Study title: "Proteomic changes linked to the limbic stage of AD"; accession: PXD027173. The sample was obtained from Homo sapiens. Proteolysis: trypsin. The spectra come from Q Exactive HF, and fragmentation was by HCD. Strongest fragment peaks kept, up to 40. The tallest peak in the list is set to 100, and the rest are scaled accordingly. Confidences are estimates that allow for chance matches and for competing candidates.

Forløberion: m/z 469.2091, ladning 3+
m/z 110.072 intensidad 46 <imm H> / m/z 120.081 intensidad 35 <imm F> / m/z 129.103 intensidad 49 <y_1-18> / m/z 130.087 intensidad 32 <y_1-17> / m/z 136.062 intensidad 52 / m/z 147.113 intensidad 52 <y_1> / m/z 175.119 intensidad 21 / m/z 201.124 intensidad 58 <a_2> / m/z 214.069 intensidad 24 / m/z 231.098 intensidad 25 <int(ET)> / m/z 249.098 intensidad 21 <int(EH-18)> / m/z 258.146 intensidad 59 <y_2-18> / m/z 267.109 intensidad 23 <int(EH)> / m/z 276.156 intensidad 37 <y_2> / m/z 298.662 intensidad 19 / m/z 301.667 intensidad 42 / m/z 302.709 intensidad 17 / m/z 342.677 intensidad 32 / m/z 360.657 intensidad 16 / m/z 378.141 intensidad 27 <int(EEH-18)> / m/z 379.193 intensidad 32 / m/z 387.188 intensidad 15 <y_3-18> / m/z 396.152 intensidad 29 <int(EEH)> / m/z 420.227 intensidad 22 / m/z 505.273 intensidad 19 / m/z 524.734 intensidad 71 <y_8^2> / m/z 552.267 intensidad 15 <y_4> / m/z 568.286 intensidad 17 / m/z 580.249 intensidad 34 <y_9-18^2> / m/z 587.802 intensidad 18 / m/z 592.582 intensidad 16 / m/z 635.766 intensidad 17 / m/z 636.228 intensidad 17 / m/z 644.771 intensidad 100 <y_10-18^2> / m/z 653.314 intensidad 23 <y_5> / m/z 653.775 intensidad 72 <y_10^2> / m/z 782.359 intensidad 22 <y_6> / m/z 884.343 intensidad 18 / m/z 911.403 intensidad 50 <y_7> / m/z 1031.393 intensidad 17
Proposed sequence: VEEHEETFEEK
Posterior probability: 99%
Formula: C60H88N14O25; Calculated monoisotopic mass: 1404.6045 Da; Error: +0.7 ppm; Share of listed intensity explained: 68%; Cleavages seen: 8 of 10; Protein match: Neurofilament medium polypeptide (NEFM, P07197); Position in protein: 883-893; Protein's organism: Homo sapiens